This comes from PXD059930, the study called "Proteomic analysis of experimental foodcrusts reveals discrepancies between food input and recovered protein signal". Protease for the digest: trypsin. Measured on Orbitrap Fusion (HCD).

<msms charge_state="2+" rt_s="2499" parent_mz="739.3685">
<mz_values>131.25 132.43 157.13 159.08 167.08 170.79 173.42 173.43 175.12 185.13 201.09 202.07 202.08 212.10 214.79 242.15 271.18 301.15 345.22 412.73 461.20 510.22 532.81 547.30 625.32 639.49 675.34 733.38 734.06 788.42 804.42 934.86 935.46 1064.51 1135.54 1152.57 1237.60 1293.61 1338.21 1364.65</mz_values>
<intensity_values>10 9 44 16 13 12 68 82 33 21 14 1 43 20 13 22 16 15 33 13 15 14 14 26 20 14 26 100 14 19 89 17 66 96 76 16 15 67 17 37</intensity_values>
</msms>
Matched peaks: 175.12 y1; 547.30 y4; 733.38 y5; 804.42 y6; 935.46 y7; 1064.51 y8; 1135.54 y9; 1293.61 y11; 1364.65 y12; 185.13 b2; 242.15 b3; 271.18 y2-NH3; 157.13 a2; 159.08 GT internal; 201.09 AE internal; 301.15 AGTA internal
Rank 1: IAGTAEMAWMQIR (99%)
Molecular formula: C64H104N18O18S2; Calculated monoisotopic mass: 1476.7217 Da; Precursor error: +0.5 ppm; Backbone bonds with an ion: 10 of 12; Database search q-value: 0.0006; Observed mass: 1476.722 Da